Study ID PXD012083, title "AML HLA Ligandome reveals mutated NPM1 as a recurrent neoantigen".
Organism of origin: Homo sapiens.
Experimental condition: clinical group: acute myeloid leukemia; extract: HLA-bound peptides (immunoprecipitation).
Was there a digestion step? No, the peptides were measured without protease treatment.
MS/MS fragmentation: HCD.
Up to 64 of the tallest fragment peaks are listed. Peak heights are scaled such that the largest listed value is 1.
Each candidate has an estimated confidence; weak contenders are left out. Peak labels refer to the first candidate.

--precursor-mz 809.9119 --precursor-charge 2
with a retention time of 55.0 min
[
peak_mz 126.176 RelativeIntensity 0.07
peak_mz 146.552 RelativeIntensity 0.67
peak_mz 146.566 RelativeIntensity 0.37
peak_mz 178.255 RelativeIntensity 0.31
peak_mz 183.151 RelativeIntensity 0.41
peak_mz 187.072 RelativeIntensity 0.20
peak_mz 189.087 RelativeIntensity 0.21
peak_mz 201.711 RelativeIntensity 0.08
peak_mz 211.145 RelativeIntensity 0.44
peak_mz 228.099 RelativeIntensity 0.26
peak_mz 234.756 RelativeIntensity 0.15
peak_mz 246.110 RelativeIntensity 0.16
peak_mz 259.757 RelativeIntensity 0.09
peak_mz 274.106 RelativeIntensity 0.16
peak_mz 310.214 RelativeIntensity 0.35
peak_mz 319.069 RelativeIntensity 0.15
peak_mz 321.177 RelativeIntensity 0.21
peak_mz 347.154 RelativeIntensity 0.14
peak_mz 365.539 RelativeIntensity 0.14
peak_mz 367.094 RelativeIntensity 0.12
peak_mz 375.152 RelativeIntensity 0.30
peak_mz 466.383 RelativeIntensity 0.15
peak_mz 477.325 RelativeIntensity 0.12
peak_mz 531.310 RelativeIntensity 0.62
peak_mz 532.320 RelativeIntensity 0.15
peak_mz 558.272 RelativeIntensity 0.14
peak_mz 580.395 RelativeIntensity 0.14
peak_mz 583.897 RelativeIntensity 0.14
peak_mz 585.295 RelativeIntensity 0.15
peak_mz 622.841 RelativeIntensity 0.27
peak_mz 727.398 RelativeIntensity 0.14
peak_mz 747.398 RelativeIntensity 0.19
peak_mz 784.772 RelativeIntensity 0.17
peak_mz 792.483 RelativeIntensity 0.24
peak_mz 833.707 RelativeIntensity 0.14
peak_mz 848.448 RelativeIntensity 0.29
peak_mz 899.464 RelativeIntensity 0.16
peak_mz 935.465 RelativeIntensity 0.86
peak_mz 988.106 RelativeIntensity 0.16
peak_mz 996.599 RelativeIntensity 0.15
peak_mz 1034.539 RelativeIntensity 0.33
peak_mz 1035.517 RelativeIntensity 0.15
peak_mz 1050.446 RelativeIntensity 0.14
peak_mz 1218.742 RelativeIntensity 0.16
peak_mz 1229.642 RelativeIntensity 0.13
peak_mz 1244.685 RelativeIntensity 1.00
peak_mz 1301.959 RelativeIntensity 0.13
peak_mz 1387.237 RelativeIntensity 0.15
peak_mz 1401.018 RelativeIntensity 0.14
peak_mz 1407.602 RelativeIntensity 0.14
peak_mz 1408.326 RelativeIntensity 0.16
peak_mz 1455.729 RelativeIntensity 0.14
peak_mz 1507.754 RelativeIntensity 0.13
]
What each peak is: y3 = 321.18 | y5 = 531.31 | y7 = 747.40 | y8 = 848.45 | y9 = 935.47 | y10 = 1034.54 | y12 = 1244.69 | y12^2 = 622.84 | b2 = 189.09 | b3 = 246.11 | b4 = 375.15 | b6 = 585.30 | b3-18 = 228.10 | a4 = 347.15 | internal-SGE = 274.11 | internal-PLV = 310.21
Peptide call: TSGEPLVSTSEPLSSK
Est. probability: 0.99
Modifications: none
Theoretical neutral mass: 1617.8097 Da
Precursor error: -0.3 ppm
Matched intensity: 45%
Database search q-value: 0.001
Observed mass: 1617.809 Da
Order taken from the database: T1-S2, P5-L6, S10-E11, P12-L13, S14-K16